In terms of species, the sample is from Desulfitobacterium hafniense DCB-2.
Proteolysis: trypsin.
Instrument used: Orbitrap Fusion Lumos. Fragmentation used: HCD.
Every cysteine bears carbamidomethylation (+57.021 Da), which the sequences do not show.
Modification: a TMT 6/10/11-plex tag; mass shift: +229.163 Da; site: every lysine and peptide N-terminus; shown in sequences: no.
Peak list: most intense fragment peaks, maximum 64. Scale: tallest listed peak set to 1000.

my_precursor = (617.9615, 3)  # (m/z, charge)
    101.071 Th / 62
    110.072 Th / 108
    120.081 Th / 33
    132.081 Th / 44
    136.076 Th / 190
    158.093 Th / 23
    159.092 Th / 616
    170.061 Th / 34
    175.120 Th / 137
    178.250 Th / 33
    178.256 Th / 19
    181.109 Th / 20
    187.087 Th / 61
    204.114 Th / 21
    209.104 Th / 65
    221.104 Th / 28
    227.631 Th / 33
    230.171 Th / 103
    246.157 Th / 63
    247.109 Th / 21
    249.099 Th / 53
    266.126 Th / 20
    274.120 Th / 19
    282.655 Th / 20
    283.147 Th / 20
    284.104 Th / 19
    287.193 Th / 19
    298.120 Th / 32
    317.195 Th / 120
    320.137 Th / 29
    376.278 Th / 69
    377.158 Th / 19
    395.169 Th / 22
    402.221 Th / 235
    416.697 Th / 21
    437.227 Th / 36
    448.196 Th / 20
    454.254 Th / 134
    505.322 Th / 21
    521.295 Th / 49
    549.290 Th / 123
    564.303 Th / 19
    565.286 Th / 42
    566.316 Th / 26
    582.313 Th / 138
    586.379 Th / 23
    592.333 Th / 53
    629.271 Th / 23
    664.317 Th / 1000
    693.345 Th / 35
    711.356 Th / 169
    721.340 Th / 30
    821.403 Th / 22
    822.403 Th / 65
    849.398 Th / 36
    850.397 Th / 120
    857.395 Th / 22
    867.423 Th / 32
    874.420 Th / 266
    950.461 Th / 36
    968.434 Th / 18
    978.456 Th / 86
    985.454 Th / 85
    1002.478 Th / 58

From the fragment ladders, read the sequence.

Charge 3+ and m/z 617.9615 put the neutral mass of the precursor at 1850.863 Da.

y-ion series, C-terminus onward, starting at 19.018 (water plus a proton):
y1 175.120: +156.102 = R
y2 246.157: +71.037 = A
y3 317.195: +71.038 = A
y4 454.254: +137.059 = H
y5 582.313: +128.059 = Q
y6 711.356: +129.043 = E
y7 874.420: +163.064 = Y
y8 1002.478: +128.058 = Q
Last y -> MH+ (whole peptide): 849.39 = unidentified residues

Here is the b series, read from the N-terminus and starting from a proton (1.007):
b1 287.193: +286.186 = G with the terminal +229.16
b2 402.221: +115.028 = D
b3 549.290: +147.069 = F
b4 664.317: +115.027 = D
b5 850.397: +186.080 = W
b6 978.456: +128.059 = Q

With a calculated mass of 1850.854 Da, GDFDWQYEQHAAR is the matched peptide.

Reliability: near certain, 99%
Fragment matches: 175.12 -> y(1)+; 246.16 -> y(2)+; 317.20 -> y(3)+; 454.25 -> y(4)+; 227.63 -> y(4)++; 582.31 -> y(5)+; 711.36 -> y(6)+; 874.42 -> y(7)+; 1002.48 -> y(8)+; 287.19 -> b(1)+; 402.22 -> b(2)+; 549.29 -> b(3)+; 664.32 -> b(4)+; 850.40 -> b(5)+; 978.46 -> b(6)+; 158.09 -> y(1)-NH3+; 437.23 -> y(4)-NH3+; 565.29 -> y(5)-NH3+; 283.15 -> y(5)-NH3++; 693.35 -> y(6)-H2O+; 857.40 -> y(7)-NH3+; 985.45 -> y(8)-NH3+; 521.30 -> a(3)+; 822.40 -> a(5)+; 950.46 -> a(6)+; 181.11 -> internal HA-CO; 209.10 -> internal HA; 266.13 -> internal QH; 377.16 -> internal EQH-H2O; 395.17 -> internal EQH; 101.07 -> imm. Q; 110.07 -> imm. H; 120.08 -> imm. F; 136.08 -> imm. Y; 159.09 -> imm. W; 230.17 -> whole tag